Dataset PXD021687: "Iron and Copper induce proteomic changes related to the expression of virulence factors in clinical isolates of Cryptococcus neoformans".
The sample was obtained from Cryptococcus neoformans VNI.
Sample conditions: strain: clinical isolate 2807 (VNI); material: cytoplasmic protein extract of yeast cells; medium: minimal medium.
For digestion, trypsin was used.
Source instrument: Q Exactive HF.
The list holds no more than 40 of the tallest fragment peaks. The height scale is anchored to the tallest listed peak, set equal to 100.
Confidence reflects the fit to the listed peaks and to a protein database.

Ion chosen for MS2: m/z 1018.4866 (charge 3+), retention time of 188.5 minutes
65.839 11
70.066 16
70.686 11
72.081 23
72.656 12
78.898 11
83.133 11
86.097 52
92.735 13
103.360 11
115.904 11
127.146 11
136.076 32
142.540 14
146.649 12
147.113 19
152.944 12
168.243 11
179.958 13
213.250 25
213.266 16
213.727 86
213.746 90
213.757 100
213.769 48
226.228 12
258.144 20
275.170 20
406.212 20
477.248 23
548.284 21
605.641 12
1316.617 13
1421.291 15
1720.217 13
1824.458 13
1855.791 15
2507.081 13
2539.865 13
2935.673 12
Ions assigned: y1 +K at 147.11; y2 +Q at 275.17; y3 +M at 406.21; y4 +A at 477.25; y5 +A at 548.28; y2-NH3 at 258.14; imm. V at 72.08; imm. L/I at 86.10; imm. Y at 136.08
Candidates:
- ISLDELQEEIAELEDYVQSSDVAAMQK: 0.60